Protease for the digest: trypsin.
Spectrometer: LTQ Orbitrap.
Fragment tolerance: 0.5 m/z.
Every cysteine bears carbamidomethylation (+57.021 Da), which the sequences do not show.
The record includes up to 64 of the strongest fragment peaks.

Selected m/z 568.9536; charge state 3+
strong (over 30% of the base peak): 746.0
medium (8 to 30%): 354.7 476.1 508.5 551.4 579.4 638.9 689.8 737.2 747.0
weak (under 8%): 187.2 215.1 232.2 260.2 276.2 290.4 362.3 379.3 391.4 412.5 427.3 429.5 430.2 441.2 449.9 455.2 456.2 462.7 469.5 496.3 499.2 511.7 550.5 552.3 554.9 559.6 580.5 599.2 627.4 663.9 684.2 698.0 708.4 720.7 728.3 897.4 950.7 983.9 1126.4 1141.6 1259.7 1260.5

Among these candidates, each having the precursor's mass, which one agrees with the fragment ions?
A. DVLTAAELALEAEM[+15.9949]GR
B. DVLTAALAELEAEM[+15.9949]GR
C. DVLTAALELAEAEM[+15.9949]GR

Option B: DVLTAALAELEAEM[+15.9949]GR.

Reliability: high
Identified fragments: a(2) (187.2), y(2) (232.2), y(5)++ (290.4), y(6)++ (354.7), y(3)-NH3 (362.3), y(3) (379.3), b(4) (429.5), y(8)++ (476.1), y(4) (508.5), y(5) (579.4), y(5) iso1 (580.5), y(12)++ (638.9), b(13)++ (663.9), y(13)++ (689.8), y(6) (708.4), y(14)-H2O++ or b(14)++ (737.2), y(14)++ (746.0)